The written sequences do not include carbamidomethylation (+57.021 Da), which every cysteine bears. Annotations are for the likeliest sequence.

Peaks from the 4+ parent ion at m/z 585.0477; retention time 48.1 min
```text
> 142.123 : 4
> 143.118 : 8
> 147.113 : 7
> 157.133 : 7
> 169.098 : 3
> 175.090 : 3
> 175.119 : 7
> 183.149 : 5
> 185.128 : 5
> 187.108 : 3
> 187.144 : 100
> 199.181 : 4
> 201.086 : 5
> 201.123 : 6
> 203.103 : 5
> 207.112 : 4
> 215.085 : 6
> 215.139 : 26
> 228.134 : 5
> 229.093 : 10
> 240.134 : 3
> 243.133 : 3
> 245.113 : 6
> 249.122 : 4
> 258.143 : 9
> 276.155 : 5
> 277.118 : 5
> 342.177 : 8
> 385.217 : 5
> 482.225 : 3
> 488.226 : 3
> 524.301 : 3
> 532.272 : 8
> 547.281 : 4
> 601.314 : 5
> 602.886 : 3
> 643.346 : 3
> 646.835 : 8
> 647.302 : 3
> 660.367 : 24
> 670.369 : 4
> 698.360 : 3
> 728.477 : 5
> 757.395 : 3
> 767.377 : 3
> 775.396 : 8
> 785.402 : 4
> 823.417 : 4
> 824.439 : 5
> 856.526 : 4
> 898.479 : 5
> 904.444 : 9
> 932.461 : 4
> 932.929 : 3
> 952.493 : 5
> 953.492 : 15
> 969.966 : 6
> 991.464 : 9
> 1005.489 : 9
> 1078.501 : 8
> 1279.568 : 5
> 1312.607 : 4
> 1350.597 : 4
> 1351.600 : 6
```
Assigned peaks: y1 +K = 147.113, y2 +E = 276.155, y4 +RD = 547.281, y5 +I = 660.367, y6 +D = 775.396, y7 +E = 904.444, y8 +S = 991.464, y9 +S = 1078.501, y11 +SF = 1312.607, y16²⁺ = 969.966, y17²⁺ +A = 1005.489, b2 +TL = 215.139, y2-H2O = 258.143, y5-NH3 = 643.346, a2 = 187.144, int LA-CO = 157.133, int LA = 185.128, int IS = 201.123, int DIR = 385.217, int AMER = 488.226
Best candidate: TLLAMERPISFSSEDIRDEK
Certainty: near certain, 99%
PTMs: none | Elemental formula: C100H165N27O35S | Error: -2.8 ppm | Share of listed intensity explained: 54% | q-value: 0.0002 | Protein match: Glucose-6-phosphate 1-dehydrogenase (MMYC01_200563, A0A175WGN5) | Taxon: Madurella mycetomatis | Specificity: one end was not made by the enzyme | Order not fixed by the main ion series: T1-L2, M5-I9, S10-F11, R17-D18

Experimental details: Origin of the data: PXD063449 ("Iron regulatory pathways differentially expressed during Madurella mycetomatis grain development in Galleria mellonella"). The material is from Madurella mycetomatis. Sample conditions: strain: MM55; material: mycelia; treatment: iron limitation; time: 7 days; medium: iron-deplete yeast nitrogen base with glucose and glutamine, pH 6.5; extract: SDS lysate, FASP tryptic digest. Proteolysis was carried out with trypsin. Measured on Q Exactive (HCD).